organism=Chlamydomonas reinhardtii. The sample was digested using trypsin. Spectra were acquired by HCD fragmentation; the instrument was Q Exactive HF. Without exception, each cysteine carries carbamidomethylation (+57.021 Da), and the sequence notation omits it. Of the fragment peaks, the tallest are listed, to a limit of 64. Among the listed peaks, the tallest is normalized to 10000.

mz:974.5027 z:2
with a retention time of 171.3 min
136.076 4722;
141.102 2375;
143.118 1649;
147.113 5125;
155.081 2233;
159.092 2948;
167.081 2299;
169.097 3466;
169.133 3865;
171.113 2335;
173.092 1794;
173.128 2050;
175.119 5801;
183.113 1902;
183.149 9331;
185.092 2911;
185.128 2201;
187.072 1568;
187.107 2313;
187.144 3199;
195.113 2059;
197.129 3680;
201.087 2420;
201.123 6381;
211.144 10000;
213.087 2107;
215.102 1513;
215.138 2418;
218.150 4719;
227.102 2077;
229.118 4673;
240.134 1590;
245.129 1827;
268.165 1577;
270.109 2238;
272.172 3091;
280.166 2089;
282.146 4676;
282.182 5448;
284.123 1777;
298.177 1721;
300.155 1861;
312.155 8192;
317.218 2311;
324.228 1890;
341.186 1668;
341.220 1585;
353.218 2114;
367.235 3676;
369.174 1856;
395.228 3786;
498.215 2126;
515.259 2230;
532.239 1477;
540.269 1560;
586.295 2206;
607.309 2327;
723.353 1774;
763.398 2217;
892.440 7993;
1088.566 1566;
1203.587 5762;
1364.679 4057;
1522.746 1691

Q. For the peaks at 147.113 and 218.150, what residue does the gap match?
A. The gap is 71.037, which matches alanine (A), residue mass 71.037.

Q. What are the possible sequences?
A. PPSLPDGVEPVDVEAEVAK (99%)

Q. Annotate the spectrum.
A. y1 147.113 | y2 218.150 | y3 317.218 | b2 195.113 | b3 282.146 | b4 395.228 | b6 607.309 | b8 763.398 | b9 892.440 | b11 1088.566 | b12 1203.587 | y2-NH3 201.123 | a4 367.235 | int PDG 270.109 | int PSL-H2O 280.166 | int PSL 298.177 | int VEA 300.155 | int PVD 312.155 | int PDGV 369.174 | int PVDVE 540.269

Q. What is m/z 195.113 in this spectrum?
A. Peak at m/z 195.113, assigned b2: the first 2 residues (PP), charge 1+.

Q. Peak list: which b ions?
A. b2, b3, b4, b6, b8, b9, b11 and b12.